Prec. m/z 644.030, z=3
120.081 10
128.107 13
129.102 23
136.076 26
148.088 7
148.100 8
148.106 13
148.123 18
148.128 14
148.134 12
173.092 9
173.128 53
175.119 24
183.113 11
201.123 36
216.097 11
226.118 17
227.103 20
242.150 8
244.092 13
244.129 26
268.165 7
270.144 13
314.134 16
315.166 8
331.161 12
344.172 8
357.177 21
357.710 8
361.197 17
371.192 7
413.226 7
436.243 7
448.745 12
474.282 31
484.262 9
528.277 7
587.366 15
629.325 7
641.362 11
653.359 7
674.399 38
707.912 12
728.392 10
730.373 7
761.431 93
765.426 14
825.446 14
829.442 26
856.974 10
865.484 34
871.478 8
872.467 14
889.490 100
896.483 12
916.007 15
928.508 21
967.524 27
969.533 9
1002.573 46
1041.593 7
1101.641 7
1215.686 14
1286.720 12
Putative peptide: VTSIDKANVLQSSILWR
Reliability: very strong
Mods: none; Chemical formula: C86H144N24O26; Monoisotopic mass: 1929.0684 Da; Cleavages seen: 15 of 16; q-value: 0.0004; Organism: Escherichia coli; Neutral mass: 1929.068 Da
Interpreted peaks:
120.081 10 ?
128.107 13 ?
129.102 23 ?
136.076 26 ?
148.088 7 ?
148.100 8 ?
148.106 13 ?
148.123 18 ?
148.128 14 ?
148.134 12 ?
173.092 9 ?
173.128 53 a2
175.119 24 y1
183.113 11 b2-H2O
201.123 36 b2
216.097 11 internal QS
226.118 17 ?
227.103 20 ?
242.150 8 internal LQ
244.092 13 ?
244.129 26 internal DK
268.165 7 ?
270.144 13 b3-H2O
314.134 16 ?
315.166 8 internal DKA
331.161 12 ?
344.172 8 y2-NH3
357.177 21 ?
357.710 8 ?
361.197 17 y2
371.192 7 ?
413.226 7 ?
436.243 7 y7-H2O^2
448.745 12 ?
474.282 31 y3
484.262 9 ?
528.277 7 ?
587.366 15 y4
629.325 7 ?
641.362 11 ?
653.359 7 ?
674.399 38 y5
707.912 12 y12^2
728.392 10 ?
730.373 7 ?
761.431 93 y6
765.426 14 y13^2
825.446 14 ?
829.442 26 b8
856.974 10 y15-NH3^2
865.484 34 y15^2
871.478 8 y7-H2O
872.467 14 y7-NH3
889.490 100 y7
896.483 12 ?
916.007 15 y16^2
928.508 21 b9
967.524 27 ?
969.533 9 ?
1002.573 46 y8
1041.593 7 b10
1101.641 7 y9
1215.686 14 y10
1286.720 12 y11

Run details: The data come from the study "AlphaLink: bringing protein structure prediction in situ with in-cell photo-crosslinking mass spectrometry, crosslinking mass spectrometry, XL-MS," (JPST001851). The sample was obtained from Escherichia coli. Recorded for this sample: run type: fraction series; strain: K12; material: cells; treatment: photo-leucine labelling and in-cell UV crosslinking; dose: 0.75 mM photo-leucine; time: 22 h growth; medium: M9 minimal medium with 0.2% glucose; extract: membrane fraction, crosslinked peptides enriched by SCX and SEC; fraction: SCX20_SEC10. Enzymatic digestion was performed using trypsin. Analysis was carried out on Orbitrap Fusion Lumos.